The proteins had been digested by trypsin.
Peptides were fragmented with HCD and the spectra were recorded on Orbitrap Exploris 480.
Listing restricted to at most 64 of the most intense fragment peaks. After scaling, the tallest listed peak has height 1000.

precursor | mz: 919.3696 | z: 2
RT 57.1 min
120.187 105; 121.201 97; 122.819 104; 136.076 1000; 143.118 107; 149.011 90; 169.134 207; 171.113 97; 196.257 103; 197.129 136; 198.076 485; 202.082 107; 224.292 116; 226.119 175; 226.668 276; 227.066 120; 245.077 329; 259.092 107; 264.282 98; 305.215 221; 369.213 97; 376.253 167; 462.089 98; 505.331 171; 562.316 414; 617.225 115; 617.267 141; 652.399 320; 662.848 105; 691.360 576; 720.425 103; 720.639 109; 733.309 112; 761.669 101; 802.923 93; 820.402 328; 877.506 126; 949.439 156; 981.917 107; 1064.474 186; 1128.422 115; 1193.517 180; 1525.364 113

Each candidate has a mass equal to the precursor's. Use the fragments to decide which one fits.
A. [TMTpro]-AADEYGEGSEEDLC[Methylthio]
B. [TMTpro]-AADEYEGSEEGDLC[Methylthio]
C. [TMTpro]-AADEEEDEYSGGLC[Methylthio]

Candidate C, [TMTpro]-AADEEEDEYSGGLC[Methylthio]. b and y ions matched in the spectrum: 3 for A, 3 for B and 7 for C.

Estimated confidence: 99%
Annotation: 136.08 imm. Y; 202.08 int. SGG; 305.22 cleaved tag; 376.25 b1; 562.32 b3; 691.36 b4; 820.40 b5; 949.44 b6; 1064.47 b7; 1193.52 b8